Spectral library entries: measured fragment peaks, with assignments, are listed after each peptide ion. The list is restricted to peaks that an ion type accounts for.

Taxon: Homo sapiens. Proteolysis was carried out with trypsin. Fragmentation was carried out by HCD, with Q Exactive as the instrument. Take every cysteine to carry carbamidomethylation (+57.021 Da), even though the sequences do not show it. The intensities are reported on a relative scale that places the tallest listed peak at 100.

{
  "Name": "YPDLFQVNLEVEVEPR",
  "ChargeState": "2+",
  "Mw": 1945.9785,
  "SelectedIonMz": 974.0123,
  "ions": [[1311.682,38,"y11"],[1183.626,31,"y10"],[1084.563,34,"y9"],[970.514,28,"y8"],[700.361,33,"int. PDLFQV"],[629.325,100,"y5"],[401.218,61,"y3"],[272.173,35,"y2"],[175.120,43,"y1"],[136.078,41,"Imm-Y"]]
}
Match probability: 99%

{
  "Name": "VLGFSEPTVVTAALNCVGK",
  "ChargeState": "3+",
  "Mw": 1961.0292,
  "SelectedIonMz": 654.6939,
  "ions": [[933.493,76,"y9"],[832.446,64,"y8"],[813.424,36,"b8-H2O"],[761.404,73,"y7"],[730.391,34,"b7"],[690.363,59,"y6"],[633.339,35,"b6"],[577.282,67,"y5"],[213.163,55,"b2"],[204.136,46,"y2"],[185.166,100,"a2"]]
}
Match probability: 99%